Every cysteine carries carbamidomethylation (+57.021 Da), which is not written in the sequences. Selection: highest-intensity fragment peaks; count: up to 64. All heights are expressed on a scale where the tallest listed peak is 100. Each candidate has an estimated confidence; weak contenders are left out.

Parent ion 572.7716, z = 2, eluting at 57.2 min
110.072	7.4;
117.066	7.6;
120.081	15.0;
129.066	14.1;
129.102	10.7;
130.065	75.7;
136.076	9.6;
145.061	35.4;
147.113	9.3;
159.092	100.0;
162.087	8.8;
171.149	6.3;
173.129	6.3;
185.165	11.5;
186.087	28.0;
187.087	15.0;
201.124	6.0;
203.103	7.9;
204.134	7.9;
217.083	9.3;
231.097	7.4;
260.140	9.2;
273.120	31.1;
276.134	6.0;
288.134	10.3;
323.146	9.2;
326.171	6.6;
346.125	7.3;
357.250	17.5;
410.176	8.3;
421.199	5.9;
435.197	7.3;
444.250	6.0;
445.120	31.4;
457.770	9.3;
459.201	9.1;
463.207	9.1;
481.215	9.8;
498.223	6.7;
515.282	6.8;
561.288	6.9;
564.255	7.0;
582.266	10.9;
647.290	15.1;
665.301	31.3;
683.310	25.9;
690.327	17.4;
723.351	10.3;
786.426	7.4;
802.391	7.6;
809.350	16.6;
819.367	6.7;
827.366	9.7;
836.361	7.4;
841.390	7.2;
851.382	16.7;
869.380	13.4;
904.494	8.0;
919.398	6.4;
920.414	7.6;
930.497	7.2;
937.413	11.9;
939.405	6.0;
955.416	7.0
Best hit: [-17.0265]-QITEEDLEGK [high]
Modified residues: cyclisation to pyroglutamate on the N-terminus; Molecular formula: C48H77N11O21; Bonds covered: 6 of 9
Assigned peaks:
147.113: y1
204.134: y2
561.288: y5
690.327: y6
819.367: y7
920.414: y8
326.171: b3
129.102: y1-H2O
564.255: parent-NH3++

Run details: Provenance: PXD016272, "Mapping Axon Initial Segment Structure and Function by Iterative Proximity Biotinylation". Sample: Rattus norvegicus. Conditions of this sample: strain: Sprague-Dawley; material: primary hippocampal neurons; extract: streptavidin pull-down of biotinylated proteins. Proteins were proteolysed with trypsin. Fragmentation mode: HCD.